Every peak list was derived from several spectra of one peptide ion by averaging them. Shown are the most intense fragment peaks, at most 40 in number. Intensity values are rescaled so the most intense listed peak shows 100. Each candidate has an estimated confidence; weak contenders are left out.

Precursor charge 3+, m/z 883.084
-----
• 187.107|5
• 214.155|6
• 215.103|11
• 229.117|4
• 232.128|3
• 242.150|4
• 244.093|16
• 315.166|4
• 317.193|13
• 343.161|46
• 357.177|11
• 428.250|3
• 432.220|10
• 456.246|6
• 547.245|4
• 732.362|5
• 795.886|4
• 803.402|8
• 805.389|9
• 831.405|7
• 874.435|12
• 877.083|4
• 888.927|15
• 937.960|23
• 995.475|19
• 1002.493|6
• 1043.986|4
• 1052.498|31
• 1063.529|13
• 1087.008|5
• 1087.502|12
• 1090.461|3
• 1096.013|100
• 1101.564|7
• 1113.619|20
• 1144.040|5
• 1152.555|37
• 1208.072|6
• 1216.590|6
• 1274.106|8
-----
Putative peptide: VDQLSNDVNAMRSDVQAAK[+58.0055]DDAAR
Conf.: 90%
Alternative assignments: -
Mods: carboxymethylation on K19 | Chemical formula: C105H175N35O43S | Source protein: Major outer membrane lipoprotein Lpp (lpp, P69776) | Species: Escherichia coli | Residues whose order the peaks leave open: V1-D2, S5-K19, A22-R24
Interpreted peaks: 343.161 [b3]; 317.193 [y3]; 1087.502 [y20-H2O 2+]; 215.103 [b2]; 357.177 [internal DQL]; 432.220 [y4]; 1208.072 [y22-H2O 2+]; 456.246 [b4]; 1144.040 [y21-H2O 2+]; 187.107 [a2]; 547.245 [y5]; 877.083 [precursor-H2O 3+]; 1043.986 [y19-H2O 2+]; 315.166 [a3]; 428.250 [a4]

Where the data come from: Organism of origin: Escherichia coli. Fragmentation | HCD.